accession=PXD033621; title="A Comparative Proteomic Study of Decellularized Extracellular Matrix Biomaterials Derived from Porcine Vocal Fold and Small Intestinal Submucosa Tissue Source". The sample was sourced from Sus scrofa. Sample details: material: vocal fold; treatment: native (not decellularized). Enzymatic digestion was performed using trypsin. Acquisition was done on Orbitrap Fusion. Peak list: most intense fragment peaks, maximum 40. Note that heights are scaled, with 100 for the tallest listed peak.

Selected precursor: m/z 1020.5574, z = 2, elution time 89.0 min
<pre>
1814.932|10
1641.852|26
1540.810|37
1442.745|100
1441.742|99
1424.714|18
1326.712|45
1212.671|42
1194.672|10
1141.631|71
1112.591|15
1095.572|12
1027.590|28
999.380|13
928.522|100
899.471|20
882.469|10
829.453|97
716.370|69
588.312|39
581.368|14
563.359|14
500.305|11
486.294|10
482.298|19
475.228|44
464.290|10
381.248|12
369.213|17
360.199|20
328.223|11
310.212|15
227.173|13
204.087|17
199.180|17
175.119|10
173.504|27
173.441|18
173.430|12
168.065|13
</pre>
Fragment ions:
175.119,y1+
199.180,a2+
227.173,b2+
310.212,b3-H2O+
328.223,b3+
360.199,y3+
381.248,b4-H2O+
475.228,y4+
482.298,b5-H2O+
500.305,b5+
581.368,b6-H2O+
588.312,y5+
716.370,y6+
829.453,y7+
928.522,y8+
1027.590,y9+
1095.572,b11-NH3+
1112.591,b11+
1141.631,y10+
1212.671,y11+
1326.712,y12+
1424.714,y13-NH3+
1441.742,y13+
1442.745,y13+ M+1
1540.810,y14+
1641.852,y15+
Ranked matches:
- ILTATVDNANVVLQIDNAR | 0.99
Modifications: none; Error: -0.4 ppm; Backbone bonds with an ion: 16 of 18; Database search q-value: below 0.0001; Stretches of unproven order: N17-A18